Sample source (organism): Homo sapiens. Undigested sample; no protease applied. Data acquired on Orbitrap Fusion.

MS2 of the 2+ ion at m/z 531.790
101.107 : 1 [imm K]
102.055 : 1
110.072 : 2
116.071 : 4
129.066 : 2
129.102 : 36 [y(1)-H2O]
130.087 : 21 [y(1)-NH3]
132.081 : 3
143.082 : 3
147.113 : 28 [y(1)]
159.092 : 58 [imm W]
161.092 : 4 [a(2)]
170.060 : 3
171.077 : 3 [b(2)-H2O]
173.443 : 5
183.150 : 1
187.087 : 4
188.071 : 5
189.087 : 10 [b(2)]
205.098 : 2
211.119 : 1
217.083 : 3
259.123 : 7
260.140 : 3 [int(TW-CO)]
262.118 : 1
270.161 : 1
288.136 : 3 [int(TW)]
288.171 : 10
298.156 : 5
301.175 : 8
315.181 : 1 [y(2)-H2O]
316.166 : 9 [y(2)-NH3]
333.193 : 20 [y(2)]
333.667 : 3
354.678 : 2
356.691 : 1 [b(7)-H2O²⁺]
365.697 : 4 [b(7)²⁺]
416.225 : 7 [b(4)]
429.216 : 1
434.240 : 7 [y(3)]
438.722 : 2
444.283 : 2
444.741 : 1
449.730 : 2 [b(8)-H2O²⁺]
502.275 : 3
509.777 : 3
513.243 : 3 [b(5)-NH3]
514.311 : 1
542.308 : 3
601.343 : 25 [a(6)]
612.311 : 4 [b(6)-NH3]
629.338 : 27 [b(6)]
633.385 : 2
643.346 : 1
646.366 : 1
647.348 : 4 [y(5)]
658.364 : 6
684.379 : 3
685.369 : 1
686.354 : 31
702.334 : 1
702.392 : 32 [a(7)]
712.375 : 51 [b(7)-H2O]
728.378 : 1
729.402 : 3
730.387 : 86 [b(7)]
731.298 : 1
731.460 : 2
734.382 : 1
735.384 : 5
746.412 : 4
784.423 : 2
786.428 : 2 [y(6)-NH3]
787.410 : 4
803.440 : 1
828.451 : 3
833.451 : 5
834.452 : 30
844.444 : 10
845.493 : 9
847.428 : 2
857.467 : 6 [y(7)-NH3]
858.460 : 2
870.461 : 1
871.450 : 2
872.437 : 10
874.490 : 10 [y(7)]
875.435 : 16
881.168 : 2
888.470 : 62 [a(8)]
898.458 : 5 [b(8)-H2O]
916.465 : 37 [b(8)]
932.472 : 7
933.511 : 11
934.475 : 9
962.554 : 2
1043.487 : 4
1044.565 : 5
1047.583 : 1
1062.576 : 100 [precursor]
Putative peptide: STARNVTWK, probability 99%
Modifications: none; Formula: C46H75N15O14; Monoisotopic mass: 1061.5618 Da; Share of listed intensity explained: 69%; Cleavages seen: 5 of 8; Residues whose order the peaks leave open: S1-T2, A3-R4, N5-V6